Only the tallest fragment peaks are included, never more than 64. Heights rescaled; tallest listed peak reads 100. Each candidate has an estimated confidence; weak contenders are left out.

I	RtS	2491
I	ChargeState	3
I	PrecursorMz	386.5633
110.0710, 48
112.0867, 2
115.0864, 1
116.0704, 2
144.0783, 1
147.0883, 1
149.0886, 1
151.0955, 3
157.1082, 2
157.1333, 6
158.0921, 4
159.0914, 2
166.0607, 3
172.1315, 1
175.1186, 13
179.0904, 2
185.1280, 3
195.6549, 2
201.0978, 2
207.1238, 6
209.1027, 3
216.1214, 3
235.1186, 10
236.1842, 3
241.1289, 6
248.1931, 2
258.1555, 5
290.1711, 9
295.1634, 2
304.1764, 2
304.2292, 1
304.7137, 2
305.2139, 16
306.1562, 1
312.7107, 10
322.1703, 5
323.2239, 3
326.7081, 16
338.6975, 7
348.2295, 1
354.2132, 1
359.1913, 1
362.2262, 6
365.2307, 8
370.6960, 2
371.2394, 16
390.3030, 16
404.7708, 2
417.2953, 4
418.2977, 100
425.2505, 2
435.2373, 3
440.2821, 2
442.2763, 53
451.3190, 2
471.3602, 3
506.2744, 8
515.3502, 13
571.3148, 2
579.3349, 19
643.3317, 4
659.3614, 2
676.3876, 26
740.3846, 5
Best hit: (+304.21)-LPHAIM(+15.99)R
Match probability: 95%
Other possibilities: nothing close
Mods: a TMTpro tag on the N-terminus and oxidation on M6
Formula: C45[13C]7H89N13[15N]2O12S
Precursor error: -2.6 ppm
Share of listed intensity explained: 84%
Cleavages seen: 5 of 6
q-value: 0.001
Measured neutral mass: 1156.668 Da
Residues whose order the peaks leave open: I5-M6
Labelled peaks:
175.1186: y1 +R
435.2373: y3 +IM(+15.99)
506.2744: y4 +A
643.3317: y5 +H
322.1703: y5^2+
740.3846: y6 +P
370.6960: y6^2+
418.2977: b1 +(+304.21)-L
515.3502: b2 +P
326.7081: b3^2+ +H
362.2262: b4^2+ +A
157.1082: y1-H2O
158.0921: y1-NH3
258.1555: y2-CH4SO
371.2394: y3-CH4SO
442.2763: y4-CH4SO
579.3349: y5-CH4SO
290.1711: y5-CH4SO^2+
676.3876: y6-CH4SO
338.6975: y6-CH4SO^2+
390.3030: a1
365.2307: precursor-CH4SO^3+
157.1333: AI-CO internal
185.1280: AI internal
207.1238: PH-CO internal
209.1027: HA internal
235.1186: PH internal
306.1562: PHA internal
110.0710: immonium H
112.0867: immonium R-NH3
305.2139: tag ion

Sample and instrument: The biological source of the sample is Homo sapiens. Enzyme used for proteolysis: trypsin. Acquisition: HCD on Orbitrap Exploris 480.